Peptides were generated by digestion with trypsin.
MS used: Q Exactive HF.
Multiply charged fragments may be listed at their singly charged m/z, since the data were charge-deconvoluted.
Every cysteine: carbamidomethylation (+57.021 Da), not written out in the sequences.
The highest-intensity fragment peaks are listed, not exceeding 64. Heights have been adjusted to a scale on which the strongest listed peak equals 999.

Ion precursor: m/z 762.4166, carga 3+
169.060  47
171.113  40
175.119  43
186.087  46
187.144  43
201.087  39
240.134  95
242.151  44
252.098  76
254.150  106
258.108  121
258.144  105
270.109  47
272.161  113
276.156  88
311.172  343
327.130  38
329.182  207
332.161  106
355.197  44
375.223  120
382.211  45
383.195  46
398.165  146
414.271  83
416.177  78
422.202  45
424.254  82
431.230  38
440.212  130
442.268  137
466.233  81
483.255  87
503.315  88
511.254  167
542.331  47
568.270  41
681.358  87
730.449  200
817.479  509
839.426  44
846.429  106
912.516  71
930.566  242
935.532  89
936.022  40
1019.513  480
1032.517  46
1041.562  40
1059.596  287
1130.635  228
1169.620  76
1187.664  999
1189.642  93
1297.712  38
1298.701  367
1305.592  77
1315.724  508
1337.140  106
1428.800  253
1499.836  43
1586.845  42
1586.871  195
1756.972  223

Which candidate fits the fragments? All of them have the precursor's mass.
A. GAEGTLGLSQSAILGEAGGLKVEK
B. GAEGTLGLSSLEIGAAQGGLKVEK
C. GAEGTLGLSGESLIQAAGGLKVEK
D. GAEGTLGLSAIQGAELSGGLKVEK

Select D (GAEGTLGLSAIQGAELSGGLKVEK). Number of matched b and y ions: 11 for A, 10 for B, 10 for C and 17 for D.

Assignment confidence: 0.99
What each peak is:
  276.156 y2
  375.223 y3
  503.315 y4
  730.449 y7
  817.479 y8
  930.566 y9
  1059.596 y10
  1130.635 y11
  1187.664 y12
  1315.724 y13
  1428.800 y14
  1499.836 y15
  1586.871 y16
  1756.972 y18
  935.532 y19^2+
  258.108 b3
  416.177 b5
  258.144 y2-H2O
  1297.712 y13-H2O
  1298.701 y13-NH3
  398.165 b5-H2O
  511.254 b6-H2O
  568.270 b7-H2O
  681.358 b8-H2O
  839.426 b10-H2O
  171.113 int. LG
  186.087 int. QG
  201.087 int. AE
  242.151 int. IQ
  254.150 int. GTL-H2O
  272.161 int. GTL
  329.182 int. GTLG